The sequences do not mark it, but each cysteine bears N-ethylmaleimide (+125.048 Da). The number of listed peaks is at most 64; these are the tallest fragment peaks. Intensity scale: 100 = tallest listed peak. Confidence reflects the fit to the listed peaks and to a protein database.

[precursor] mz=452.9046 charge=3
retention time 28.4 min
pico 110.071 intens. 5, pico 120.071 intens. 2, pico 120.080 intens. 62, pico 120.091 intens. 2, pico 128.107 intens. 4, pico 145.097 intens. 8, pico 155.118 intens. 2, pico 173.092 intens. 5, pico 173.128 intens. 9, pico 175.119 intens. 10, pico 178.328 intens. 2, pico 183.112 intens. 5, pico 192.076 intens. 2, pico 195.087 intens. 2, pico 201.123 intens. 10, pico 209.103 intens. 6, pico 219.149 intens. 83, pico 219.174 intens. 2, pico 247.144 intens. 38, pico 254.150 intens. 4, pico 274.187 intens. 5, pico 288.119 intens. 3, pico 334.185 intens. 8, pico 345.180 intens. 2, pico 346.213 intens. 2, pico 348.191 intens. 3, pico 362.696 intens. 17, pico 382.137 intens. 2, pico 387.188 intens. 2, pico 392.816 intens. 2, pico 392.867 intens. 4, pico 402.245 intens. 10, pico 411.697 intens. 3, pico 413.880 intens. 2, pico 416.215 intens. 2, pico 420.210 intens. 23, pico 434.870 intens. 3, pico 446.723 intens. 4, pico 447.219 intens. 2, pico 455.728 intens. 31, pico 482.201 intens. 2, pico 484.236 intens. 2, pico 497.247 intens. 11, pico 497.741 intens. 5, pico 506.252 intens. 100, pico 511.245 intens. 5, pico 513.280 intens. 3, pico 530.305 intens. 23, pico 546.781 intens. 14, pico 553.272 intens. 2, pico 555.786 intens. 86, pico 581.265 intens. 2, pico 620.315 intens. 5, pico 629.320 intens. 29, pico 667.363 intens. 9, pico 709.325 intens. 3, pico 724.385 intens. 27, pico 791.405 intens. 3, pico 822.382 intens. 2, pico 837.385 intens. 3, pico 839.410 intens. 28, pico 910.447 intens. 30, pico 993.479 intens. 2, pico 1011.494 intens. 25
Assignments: {"y1 +R": 175.119, "y2 +V": 274.187, "y3 +Q": 402.245, "y4 +Q": 530.305, "y5 +H": 667.363, "y5(2+)": 334.185, "y6 +G": 724.385, "y6(2+)": 362.696, "y7 +D": 839.410, "y7(2+)": 420.210, "y8 +A": 910.447, "y8(2+)": 455.728, "y9 +T": 1011.494, "y9(2+)": 506.252, "y10(2+) +V": 555.786, "y11(2+) +F": 629.320, "b2 +VF": 247.144, "b3 +V": 346.213, "y4-NH3": 513.280, "y7-NH3": 822.382, "y7-NH3(2+)": 411.697, "y8-H2O(2+)": 446.723, "y8-NH3(2+)": 447.219, "y9-H2O": 993.479, "y9-H2O(2+)": 497.247, "y9-NH3(2+)": 497.741, "y10-H2O(2+)": 546.781, "y11-H2O(2+)": 620.315, "a2": 219.149, "int. TA-CO": 145.097, "int. TA": 173.092, "int. VT-CO": 173.128, "int. VT-H2O": 183.112, "int. GH": 195.087, "int. VT": 201.123, "int. TAD": 288.119, "int. FVT": 348.191, "int. VTAD": 387.188, "imm. H": 110.071, "imm. F": 120.080}
Proposed sequence: VFVTADGHQQVR (0.99)
Modifications: none
Formula: C59H93N19O18
Error: -1.9 ppm
Share of listed intensity explained: 92%
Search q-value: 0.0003
Measured neutral mass: 1355.692 Da
Residues whose order the peaks leave open: none

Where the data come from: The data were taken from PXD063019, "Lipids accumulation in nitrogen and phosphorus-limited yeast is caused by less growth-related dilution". The study covers Yarrowia lipolytica and Rhodotorula toruloides. The study tests whether lipid accumulation in nitrogen- or phosphorus-limited oleaginous yeasts comes from higher lipid biosynthetic flux or from less dilution by growth, using 13C-glucose tracing and quantitative proteomics in Rhodotorula toruloides and Yarrowia lipolytica. These runs are label-free, absolute-quantification proteomics of R. toruloides lysate spiked with the UPS2 standard and fractionated by reverse-phase HPLC. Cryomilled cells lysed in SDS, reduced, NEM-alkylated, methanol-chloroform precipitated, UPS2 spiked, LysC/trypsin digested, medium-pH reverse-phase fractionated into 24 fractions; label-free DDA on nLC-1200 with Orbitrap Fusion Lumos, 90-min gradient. Sample details: strain: IFO0880; material: cells; method: label-free data-dependent acquisition, Orbitrap Fusion Lumos. The proteins were cleaved with trypsin. The experiment used HCD for fragmentation.